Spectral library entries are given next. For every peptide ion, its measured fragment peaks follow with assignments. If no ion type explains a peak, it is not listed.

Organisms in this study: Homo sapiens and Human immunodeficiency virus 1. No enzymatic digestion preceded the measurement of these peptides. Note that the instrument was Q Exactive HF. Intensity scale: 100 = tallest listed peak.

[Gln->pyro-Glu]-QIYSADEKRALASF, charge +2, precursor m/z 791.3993
  {120.0809, 3.09} = imm F
  {136.0759, 14.73} = imm Y
  {166.0863, 2.62} = y1
  {197.1284, 1.27} = a2
  {253.1183, 3.87} = y2
  {274.1031, 1.64} = int(SAD)
  {388.1867, 4.20} = b3
  {437.1667, 1.41} = int(YSAD)
  {457.2082, 6.25} = b4-H2O
  {475.2186, 3.41} = b4
  {528.2454, 2.81} = b5-H2O
  {664.3776, 4.21} = y6
  {921.5142, 7.09} = y8
  {1036.5415, 8.78} = y9
  {1074.5203, 1.26} = b9
  {1107.5784, 6.24} = y10
  {1145.5574, 1.95} = b10
  {1194.6106, 8.73} = y11
  {1230.6450, 3.63} = a11
  {1258.6423, 3.86} = b11
  {1301.6858, 3.70} = a12
  {1329.6830, 4.25} = b12
  {1357.6746, 3.94} = y12
  {1416.7108, 2.16} = b13
  {1581.7886, 100.00} = parent
Confidence in the match: 0.99